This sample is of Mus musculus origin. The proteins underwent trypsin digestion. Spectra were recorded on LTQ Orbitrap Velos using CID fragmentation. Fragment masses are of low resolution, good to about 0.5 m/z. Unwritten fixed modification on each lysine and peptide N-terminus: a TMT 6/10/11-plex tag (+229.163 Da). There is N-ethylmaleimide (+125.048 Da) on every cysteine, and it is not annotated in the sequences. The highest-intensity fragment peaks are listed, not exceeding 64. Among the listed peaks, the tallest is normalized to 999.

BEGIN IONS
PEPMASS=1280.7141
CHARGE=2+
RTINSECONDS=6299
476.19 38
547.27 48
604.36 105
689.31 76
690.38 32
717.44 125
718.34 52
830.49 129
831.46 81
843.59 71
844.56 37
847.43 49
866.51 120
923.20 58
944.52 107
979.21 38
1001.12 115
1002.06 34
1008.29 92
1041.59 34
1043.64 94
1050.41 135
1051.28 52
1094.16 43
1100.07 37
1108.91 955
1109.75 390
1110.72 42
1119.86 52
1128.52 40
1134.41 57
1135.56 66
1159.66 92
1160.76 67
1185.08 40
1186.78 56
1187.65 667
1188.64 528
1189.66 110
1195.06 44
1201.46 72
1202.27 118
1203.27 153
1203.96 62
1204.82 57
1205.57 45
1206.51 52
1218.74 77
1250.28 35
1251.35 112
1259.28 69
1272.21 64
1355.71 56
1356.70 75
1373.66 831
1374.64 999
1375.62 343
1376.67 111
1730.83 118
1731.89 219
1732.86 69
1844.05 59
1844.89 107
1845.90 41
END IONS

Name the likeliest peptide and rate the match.
DMAGLLKPAACTMLVSSLR
Confidence: 0.99

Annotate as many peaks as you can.
b2 (476.19), b3 (547.27), b4 (604.36), a5 (689.31), b5 (717.44), b5 isotope (718.34), b6 (830.49), b6 isotope (831.46), y15 2+ (979.21), b15 2+ (1050.41), y18 2+ (1108.91), y9 (1134.41), a7 (1159.66), b7 (1187.65), b7 isotope (1188.64), y12-NH3 (1356.70), y12 (1373.66), y13 (1730.83), y14 (1844.05)

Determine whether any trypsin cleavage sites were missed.
None present.